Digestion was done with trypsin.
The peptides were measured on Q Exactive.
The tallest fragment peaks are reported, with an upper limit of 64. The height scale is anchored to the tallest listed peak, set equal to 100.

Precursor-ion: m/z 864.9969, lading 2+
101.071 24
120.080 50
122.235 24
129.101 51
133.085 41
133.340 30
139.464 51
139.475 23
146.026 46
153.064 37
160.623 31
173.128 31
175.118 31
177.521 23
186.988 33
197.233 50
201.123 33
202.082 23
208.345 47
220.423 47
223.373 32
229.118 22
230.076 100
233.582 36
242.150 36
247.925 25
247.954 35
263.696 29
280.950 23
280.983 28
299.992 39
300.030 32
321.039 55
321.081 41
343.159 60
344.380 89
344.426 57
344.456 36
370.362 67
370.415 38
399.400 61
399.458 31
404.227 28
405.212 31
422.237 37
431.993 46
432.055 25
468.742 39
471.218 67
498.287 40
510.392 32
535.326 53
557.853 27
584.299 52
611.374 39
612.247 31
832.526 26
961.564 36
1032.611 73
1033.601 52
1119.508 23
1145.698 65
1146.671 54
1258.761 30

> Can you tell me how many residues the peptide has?
A total of 15 residues.

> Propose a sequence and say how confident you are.
- NDIQIIAEALLIQFK - near certain

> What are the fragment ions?
b2 230.076; y9 1032.611; b4 471.218; y10 1145.698; b3 343.159; y4 535.326; b5 584.299; y1-18 129.101; Imm-F 120.080; y3 422.237; y8 961.564; y3-17 405.212; y11 1258.761; y3-18 404.227; y7 832.526; Imm-Q 101.071; a2 202.082

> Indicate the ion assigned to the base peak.
m/z 230.076 is identified as b2, representing the first 2 residues (ND), charge 1+.

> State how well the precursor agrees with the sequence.
Error -1.7 ppm vs. calculated m/z 864.9984.

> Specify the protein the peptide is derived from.
DNA polymerase (2, P03680, Bacillus phage), residues 168 to 182.

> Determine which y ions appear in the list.
y3, y4, y7, y8, y9, y10 and y11.